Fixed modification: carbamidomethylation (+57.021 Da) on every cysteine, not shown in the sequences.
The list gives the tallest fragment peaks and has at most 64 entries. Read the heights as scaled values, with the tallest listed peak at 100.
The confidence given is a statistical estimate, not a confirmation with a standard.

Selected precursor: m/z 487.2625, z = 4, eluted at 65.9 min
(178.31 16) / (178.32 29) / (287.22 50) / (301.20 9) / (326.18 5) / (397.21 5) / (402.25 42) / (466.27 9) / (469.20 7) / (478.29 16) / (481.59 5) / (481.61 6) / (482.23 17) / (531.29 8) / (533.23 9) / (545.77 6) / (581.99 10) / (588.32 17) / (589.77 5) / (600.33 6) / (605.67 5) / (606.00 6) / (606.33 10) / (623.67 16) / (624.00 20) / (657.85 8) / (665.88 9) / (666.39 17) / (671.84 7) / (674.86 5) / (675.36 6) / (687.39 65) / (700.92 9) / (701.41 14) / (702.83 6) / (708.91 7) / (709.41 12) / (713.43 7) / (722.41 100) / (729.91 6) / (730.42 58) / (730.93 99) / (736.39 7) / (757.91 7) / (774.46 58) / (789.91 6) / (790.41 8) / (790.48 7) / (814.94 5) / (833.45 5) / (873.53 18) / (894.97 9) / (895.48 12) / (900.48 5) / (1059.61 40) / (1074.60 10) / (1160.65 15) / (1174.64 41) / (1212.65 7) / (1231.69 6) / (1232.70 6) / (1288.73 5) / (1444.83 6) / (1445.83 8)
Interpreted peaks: y15+++ = 581.99; y16+++ = 605.67; z6+ = 736.39; z11++ = 657.85; z13++ = 757.91; z14++ = 814.94; z16+++ = 600.33; c8+ = 833.45; c10+ = 1074.60; c11++ = 606.33; c12++ = 674.86; c14++ = 789.91; c16++ = 894.97; y10-NH3+ = 1212.65; y16+++ isotope = 606.00; c12++ isotope = 675.36; c14++ isotope = 790.41; c16++ isotope = 895.48
Likeliest peptide: MAVNLSTVQLHHTELPR
How sure: 90%
PTMs: none | Monoisotopic mass: 1945.0204 Da | Mass error: +0.3 ppm | Backbone bonds with an ion: 11 of 16 | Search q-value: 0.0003 | Residues the ladder does not order: L5-S6, T7-V8, Q9-L10, T13-E14, L15-P16

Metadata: The sample: organism: Homo sapiens; method: Orbitrap Fusion Lumos, trypsin digest, EThcD. Proteolysis: trypsin. Fragmentation mode: EThcD.